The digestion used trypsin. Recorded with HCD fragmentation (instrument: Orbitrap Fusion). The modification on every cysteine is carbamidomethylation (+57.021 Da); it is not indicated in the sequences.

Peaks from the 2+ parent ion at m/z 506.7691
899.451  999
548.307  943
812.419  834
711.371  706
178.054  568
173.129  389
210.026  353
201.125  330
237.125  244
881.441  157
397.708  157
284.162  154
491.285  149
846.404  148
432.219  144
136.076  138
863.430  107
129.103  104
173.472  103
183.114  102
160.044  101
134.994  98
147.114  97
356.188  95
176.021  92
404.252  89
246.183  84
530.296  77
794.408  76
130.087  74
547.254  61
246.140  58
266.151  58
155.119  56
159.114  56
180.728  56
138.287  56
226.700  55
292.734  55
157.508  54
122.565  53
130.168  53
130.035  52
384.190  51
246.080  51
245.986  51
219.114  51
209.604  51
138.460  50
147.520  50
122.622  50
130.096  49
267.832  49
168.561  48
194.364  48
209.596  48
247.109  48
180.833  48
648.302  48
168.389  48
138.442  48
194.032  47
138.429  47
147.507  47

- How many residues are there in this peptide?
  Its length is 10 residues.

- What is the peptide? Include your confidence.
  ISTYGSGTVK, 99%

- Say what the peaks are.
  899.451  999 [y9]
548.307  943 [y6]
812.419  834 [y8]
711.371  706 [y7]
178.054  568 [?]
173.129  389 [a2]
210.026  353 [?]
201.125  330 [b2]
237.125  244 [?]
881.441  157 [y9-H2O]
397.708  157 [y8-H2O(2+)]
284.162  154 [b3-H2O]
491.285  149 [y5]
846.404  148 [?]
432.219  144 [?]
136.076  138 [immonium Y]
863.430  107 [?]
129.103  104 [y1-H2O]
173.472  103 [?]
183.114  102 [b2-H2O]
160.044  101 [?]
134.994  98 [?]
147.114  97 [y1]
356.188  95 [y7(2+)]
176.021  92 [?]
404.252  89 [y4]
246.183  84 [y2]
530.296  77 [y6-H2O]
794.408  76 [y8-H2O]
130.087  74 [y1-NH3]
547.254  61 [?]
246.140  58 [?]
266.151  58 [?]
155.119  56 [?]
159.114  56 [?]
180.728  56 [?]
138.287  56 [?]
226.700  55 [?]
292.734  55 [?]
157.508  54 [?]
122.565  53 [?]
130.168  53 [?]
130.035  52 [?]
384.190  51 [?]
246.080  51 [?]
245.986  51 [?]
219.114  51 [?]
209.604  51 [?]
138.460  50 [?]
147.520  50 [?]
122.622  50 [?]
130.096  49 [?]
267.832  49 [?]
168.561  48 [?]
194.364  48 [?]
209.596  48 [?]
247.109  48 [?]
180.833  48 [?]
648.302  48 [b7-H2O]
168.389  48 [?]
138.442  48 [?]
194.032  47 [?]
138.429  47 [?]
147.507  47 [?]

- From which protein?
  Uncharacterized protein (kuste4100, Q1Q4B4, Kuenenia stuttgartiensis), residues 218 to 227; it is shared, with other genes numbering 2.